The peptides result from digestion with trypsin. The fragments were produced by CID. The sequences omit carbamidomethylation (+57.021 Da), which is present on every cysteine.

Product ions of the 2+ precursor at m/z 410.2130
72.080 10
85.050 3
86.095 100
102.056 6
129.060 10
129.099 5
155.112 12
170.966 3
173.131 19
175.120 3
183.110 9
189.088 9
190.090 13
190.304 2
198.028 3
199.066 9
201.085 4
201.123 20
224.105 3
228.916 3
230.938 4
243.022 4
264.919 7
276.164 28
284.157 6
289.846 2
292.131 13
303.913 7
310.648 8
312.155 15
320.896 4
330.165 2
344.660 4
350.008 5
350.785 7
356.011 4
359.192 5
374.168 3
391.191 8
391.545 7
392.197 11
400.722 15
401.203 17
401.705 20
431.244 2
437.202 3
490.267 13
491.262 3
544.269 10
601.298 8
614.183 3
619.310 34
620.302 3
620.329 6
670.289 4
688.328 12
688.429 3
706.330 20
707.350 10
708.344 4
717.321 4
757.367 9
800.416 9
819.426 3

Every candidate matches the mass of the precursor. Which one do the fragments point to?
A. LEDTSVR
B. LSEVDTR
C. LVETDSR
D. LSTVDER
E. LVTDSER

B fits best.

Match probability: 0.99
Annotation: 72.080 Imm-V, 86.095 Imm-L/I, 102.056 Imm-E, 173.131 a2, 175.120 y1, 183.110 b2-H2O, 201.123 b2, 276.164 y2, 312.155 b3-H2O, 330.165 b3, 374.168 y3-NH3, 391.191 y3, 401.203 parent-H2O²⁺, 401.705 parent-NH3²⁺, 490.267 y4, 544.269 b5, 601.298 y5-H2O, 619.310 y5, 688.328 y6-H2O, 706.330 y6